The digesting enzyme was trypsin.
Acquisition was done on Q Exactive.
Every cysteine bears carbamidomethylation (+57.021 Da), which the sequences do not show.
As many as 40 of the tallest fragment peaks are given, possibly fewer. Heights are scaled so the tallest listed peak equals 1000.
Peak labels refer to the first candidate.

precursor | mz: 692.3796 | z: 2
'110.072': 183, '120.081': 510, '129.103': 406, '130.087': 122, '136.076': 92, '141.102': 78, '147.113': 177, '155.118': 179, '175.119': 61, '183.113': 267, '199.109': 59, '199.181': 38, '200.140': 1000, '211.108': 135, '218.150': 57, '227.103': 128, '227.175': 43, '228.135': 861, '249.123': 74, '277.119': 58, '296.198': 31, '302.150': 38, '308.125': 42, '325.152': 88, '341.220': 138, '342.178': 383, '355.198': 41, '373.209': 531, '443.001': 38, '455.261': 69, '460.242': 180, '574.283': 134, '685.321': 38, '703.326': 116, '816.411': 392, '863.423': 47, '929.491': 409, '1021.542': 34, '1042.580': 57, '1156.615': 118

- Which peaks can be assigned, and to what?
  147.113: y1
373.209: y3
460.242: y4
574.283: y5
703.326: y6
816.411: y7
929.491: y8
1042.580: y9
1156.615: y10
228.135: b2
342.178: b3
455.261: b4
129.103: y1-H2O
130.087: y1-NH3
355.198: y3-H2O
685.321: y6-H2O
211.108: b2-NH3
325.152: b3-NH3
200.140: a2
199.109: internal-PE-CO
199.181: internal-II-CO
227.103: internal-PE
227.175: internal-II
341.220: internal-LNI

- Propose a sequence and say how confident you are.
  1. NLNIILENSPEK 0.99

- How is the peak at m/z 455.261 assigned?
  The signal at m/z 455.261 is annotated b4: the first 4 residues (NLNI), charge 1+.

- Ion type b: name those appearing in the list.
  b2, b3 and b4.

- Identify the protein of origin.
  ABC transporter, substrate-binding protein, family 5 (FUT82_03570, A0A0B7GVL9, Treponema phagedenis), residues 253 to 264.

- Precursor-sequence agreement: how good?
  From the calculated m/z, 692.3775, an error of +3.0 ppm follows.